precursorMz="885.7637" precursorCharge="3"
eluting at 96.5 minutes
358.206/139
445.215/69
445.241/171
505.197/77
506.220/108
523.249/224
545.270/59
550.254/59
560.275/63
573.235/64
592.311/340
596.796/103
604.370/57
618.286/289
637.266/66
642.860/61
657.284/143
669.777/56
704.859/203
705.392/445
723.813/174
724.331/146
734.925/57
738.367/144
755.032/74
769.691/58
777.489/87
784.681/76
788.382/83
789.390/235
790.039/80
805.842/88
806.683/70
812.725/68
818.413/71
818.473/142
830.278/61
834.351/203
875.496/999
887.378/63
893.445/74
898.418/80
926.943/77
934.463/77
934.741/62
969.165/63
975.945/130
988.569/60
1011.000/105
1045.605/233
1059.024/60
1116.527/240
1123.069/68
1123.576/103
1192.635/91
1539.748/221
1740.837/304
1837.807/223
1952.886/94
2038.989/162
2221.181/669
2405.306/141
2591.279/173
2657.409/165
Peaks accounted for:
- y3, 358.21
- y4, 445.24
- y5, 592.31
- y6, 705.39
- y7, 818.47
- y8, 875.50
- y9, 988.57
- y10, 1045.61
- y11, 1192.64
- y13²⁺, 704.86
- y14, 1539.75
- b5, 618.29
- b7, 788.38
- b10, 1116.53
- b17, 1837.81
- y19-NH3²⁺, 1011.00
Proposed peptide: LDFNQGLQEAMTDM(+15.99)GLGLLFSNPK
Conf.: 0.99
Formula: C116H183N29O38S2
Precursor mass error: -1.0 ppm
Explained intensity: 42%
Bond coverage: 13 of 23
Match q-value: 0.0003
Source protein: Alpha-2-antiplasmin-like (LOC113114888, A0A6P6QZ73)
Position in protein: 359-382
Neutral mass: 2654.269 Da
Order not fixed by the main ion series: L1-Q5, G6-L7, Q8-A10, T12-D13, N22-K24

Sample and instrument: Proteolysis was carried out with trypsin. Analysis was carried out on timsTOF Pro.